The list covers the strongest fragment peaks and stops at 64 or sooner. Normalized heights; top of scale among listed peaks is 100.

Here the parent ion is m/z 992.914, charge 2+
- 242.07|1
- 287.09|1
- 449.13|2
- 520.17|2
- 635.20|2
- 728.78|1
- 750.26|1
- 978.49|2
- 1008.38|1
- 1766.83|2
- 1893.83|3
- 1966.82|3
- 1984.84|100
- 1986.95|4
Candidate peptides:
#1 (+57.02)-C(+57.02)C(+57.02)AADDKEAC(+57.02)FAVEGPK: unlikely
Observed mass: 1983.813 Da
Explained peaks:
b3	449.13
b4	520.17
b5	635.20

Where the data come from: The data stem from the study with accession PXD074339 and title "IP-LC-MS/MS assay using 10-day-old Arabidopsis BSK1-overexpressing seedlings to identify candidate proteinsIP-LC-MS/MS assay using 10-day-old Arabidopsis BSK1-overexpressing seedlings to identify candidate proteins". Sample origin: Arabidopsis thaliana. Sample conditions: material: seedlings; time: 10 days; extract: anti-GFP immunoprecipitation. Peptides were produced with trypsin as the protease. Setup: timsTOF Pro, CID.